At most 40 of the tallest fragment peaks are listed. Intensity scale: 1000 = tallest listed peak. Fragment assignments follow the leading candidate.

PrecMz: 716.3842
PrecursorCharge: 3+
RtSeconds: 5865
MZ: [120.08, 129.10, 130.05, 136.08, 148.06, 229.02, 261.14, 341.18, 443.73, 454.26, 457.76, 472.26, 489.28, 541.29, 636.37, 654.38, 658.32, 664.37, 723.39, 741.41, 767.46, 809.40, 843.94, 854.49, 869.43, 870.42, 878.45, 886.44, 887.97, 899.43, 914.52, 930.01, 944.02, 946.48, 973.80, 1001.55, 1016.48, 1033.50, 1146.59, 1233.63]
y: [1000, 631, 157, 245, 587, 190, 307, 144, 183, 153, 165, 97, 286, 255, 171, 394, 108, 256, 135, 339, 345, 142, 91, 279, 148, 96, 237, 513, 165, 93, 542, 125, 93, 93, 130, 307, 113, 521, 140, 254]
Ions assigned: 148.06 [y1 +E] | 261.14 [y2 +L] | 914.52 [y8] | 457.76 [y8^2+] | 1001.55 [y9 +S] | 489.28 [b4] | 886.44 [b8] | 443.73 [b8^2+] | 1033.50 [b9 +F] | 1146.59 [b10 +L] | 1233.63 [b11 +S] | 843.94 [b15^2+] | 944.02 [b17^2+ +SL] | 130.05 [y1-H2O] | 472.26 [b4-NH3] | 1016.48 [b9-NH3] | 878.45 [b16-H2O^2+] | 341.18 [int. PDK] | 454.26 [int. PDKL] | 541.29 [int. PDKLS] | 654.38 [int. PDKLSL] | 658.32 [int. PENGFL] | 120.08 [imm(F)]
Potential peptides:
* KVNFPENGFLSPDKLSLLE, 0.90
Chemical formula: C99H155N23O30
Mass error: -0.1 ppm
Intensity explained: 65%
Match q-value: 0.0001
Organism: Homo sapiens
Neutral mass: 2146.131 Da
Residues whose order the peaks leave open: K1-F4, P5-G8, P12-L15, S16-L17

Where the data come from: Sample from Homo sapiens. Sample details: material: frontal cortex; clinical group: Alzheimer's disease. The peptides result from digestion with Lys-N. Fragment spectra were generated by HCD and measured on Orbitrap Eclipse.